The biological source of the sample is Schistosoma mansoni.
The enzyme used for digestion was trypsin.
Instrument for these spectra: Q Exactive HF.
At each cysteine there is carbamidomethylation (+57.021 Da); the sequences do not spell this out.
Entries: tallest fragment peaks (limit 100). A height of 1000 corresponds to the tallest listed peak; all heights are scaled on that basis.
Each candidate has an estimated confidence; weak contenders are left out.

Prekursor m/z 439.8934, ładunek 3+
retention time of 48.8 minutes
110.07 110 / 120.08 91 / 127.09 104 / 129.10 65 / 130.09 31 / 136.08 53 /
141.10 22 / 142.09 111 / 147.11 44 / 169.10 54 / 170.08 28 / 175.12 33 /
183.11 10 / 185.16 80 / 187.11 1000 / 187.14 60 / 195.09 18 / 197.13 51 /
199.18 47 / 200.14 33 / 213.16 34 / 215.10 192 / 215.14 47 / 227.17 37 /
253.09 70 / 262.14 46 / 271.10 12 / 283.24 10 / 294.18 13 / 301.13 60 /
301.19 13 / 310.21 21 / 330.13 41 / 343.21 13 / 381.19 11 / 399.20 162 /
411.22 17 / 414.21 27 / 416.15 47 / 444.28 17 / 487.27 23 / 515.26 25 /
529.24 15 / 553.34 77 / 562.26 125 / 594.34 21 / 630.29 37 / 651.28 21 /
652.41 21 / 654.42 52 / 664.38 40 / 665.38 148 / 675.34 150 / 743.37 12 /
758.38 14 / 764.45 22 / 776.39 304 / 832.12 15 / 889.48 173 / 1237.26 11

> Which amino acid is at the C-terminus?
Lysine [K].

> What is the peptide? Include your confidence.
DVDVITLYHDK (0.99)

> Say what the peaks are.
147.11 [y1] | 262.14 [y2] | 399.20 [y3] | 562.26 [y4] | 675.34 [y5] | 776.39 [y6] | 889.48 [y7] | 215.10 [b2] | 330.13 [b3] | 129.10 [y1-H2O] | 130.09 [y1-NH3] | 381.19 [y3-H2O] | 758.38 [y6-H2O] | 187.11 [a2] | 185.16 [int(VI-CO)] | 187.14 [int(IT-CO)] | 197.13 [int(IT-H2O)] | 213.16 [int(VI)] | 215.14 [int(IT)] | 253.09 [int(HD)] | 301.13 [int(YH)] | 414.21 [int(LYH)] | 416.15 [int(YHD)] | 515.26 [int(TLYH)] | 529.24 [int(LYHD)] | 110.07 [H immonium] | 136.08 [Y immonium]

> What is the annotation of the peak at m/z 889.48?
m/z 889.48 is labelled y7, which refers to the last 7 residues (ITLYHDK), charge 1+.